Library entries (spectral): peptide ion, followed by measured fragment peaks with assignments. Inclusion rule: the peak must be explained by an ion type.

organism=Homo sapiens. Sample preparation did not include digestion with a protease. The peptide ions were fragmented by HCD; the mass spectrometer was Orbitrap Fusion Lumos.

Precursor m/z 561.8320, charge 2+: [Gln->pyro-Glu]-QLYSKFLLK
120.081=13 [imm F], 129.102=60 [y1-18], 130.086=41 [y1-17], 136.076=100 [imm Y], 147.113=77 [y1],
197.128=20 [a2], 216.134=15 [SK internal], 225.124=11 [b2], 260.196=27 [y2], 261.160=11 [FL internal],
368.241=16 [y6^2+], 373.281=16 [y3], 388.186=11 [b3], 389.254=13 [KFL internal], 449.773=47 [y7^2+],
476.286=14 [SKFL internal], 502.339=17 [y4-18], 520.348=41 [y4], 552.827=14 [precursor-18^2+], 603.316=10 [b5],
648.448=29 [y5], 732.371=22 [b6-18], 735.479=63 [y6], 750.382=40 [b6], 835.474=18 [a7],
845.454=12 [b7-18], 863.469=42 [b7], 898.537=23 [y7]
Match confidence: 0.99

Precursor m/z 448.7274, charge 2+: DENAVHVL
110.071=44 [imm H], 132.102=24 [y1], 217.082=100 [a2], 245.077=45 [b2], 308.172=19 [AVH internal],
336.203=12 [VHV internal], 368.229=53 [y3], 422.213=39 [NAVH internal], 467.299=14 [y4], 538.336=11 [y5],
652.376=32 [y6]
Match confidence: 0.98

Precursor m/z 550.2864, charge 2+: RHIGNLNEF
120.081=36 [imm F], 166.086=34 [y1], 216.098=13 [NE-28 internal], 226.083=13 [NE-18 internal], 228.134=9 [NL internal],
244.093=29 [NE internal], 277.118=54 [y2-18], 289.662=38 [b5^2+], 294.168=34 [b2], 346.204=40 [b6^2+],
379.257=23 [a3], 394.712=16 [b7-17^2+], 403.225=84 [b7^2+], 407.252=59 [b3], 459.234=34 [b8-17^2+],
464.273=16 [b4], 467.747=66 [b8^2+], 541.773=26 [precursor-17^2+], 578.316=81 [b5], 663.406=49 [a6],
691.401=71 [b6], 777.450=14 [a7], 788.417=10 [b7-17], 805.445=100 [b7], 906.493=16 [a8],
934.486=47 [b8]
Match confidence: 0.99

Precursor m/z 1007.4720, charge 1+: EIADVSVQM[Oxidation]
166.053=17 [y1], 215.139=26 [a2], 243.134=16 [b2], 276.101=100 [y2-18], 286.140=11 [ADV internal],
294.112=91 [y2], 300.155=23 [IAD internal], 314.171=10 [b3], 315.165=19 [SVQ internal], 393.180=19 [y3],
411.188=64 [b4-18], 429.198=45 [b4], 480.212=21 [y4], 500.274=12 [a5], 528.268=17 [b5],
579.279=20 [y5], 597.287=41 [b6-18], 615.300=10 [b6]
Match confidence: 0.99

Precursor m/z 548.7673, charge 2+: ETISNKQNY
136.076=80 [imm Y], 182.081=28 [y1], 203.103=25 [a2], 213.087=35 [b2-18], 231.098=22 [b2],
279.098=11 [y2-17], 296.124=13 [y2], 326.172=21 [b3-18], 413.203=14 [b4-18], 424.182=11 [y3],
458.237=19 [SNKQ internal], 535.253=11 [y4-17], 552.279=17 [y4], 666.321=22 [y5], 736.327=43 [y6-17],
753.353=100 [y6], 783.401=18 [b7-18], 866.438=28 [y7], 897.446=10 [b8-18], 898.429=39 [b8-17]
Match confidence: 0.99